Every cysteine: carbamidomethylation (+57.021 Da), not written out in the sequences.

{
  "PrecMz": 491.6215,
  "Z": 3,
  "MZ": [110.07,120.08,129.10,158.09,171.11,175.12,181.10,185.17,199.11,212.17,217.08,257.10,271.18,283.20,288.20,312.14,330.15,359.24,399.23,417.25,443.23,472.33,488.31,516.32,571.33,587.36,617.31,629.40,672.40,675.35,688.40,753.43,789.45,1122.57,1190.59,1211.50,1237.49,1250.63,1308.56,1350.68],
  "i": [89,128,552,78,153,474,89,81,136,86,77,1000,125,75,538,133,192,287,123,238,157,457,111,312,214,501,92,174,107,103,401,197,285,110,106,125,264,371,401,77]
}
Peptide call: KLPTMLTTDLALR (0.99)
Mass error: -0.4 ppm | Intensity explained: 36% | Bonds covered: 7 of 12 | Protein: Catalase-peroxidase (katG, A0A8S8ZXI8) | Location: 344-356 | Precursor neutral mass: 1471.843 Da | Residues the ladder does not order: K1-M5, T8-D9
Ions assigned: 158.09 = y1-NH3; 175.12 = y1; 271.18 = y2-NH3; 288.20 = y2; 312.14 = internal PTM-H2O; 330.15 = internal PTM; 359.24 = y3; 443.23 = internal LPTM; 472.33 = y4; 571.33 = b5; 688.40 = y6; 789.45 = y7

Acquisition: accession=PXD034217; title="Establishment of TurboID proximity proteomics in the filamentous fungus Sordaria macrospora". The specimen is from Sordaria macrospora. The proteins were cleaved with trypsin. Data were collected on Q Exactive HF. Fragments with a clear isotope pattern were recalculated as singly charged ions.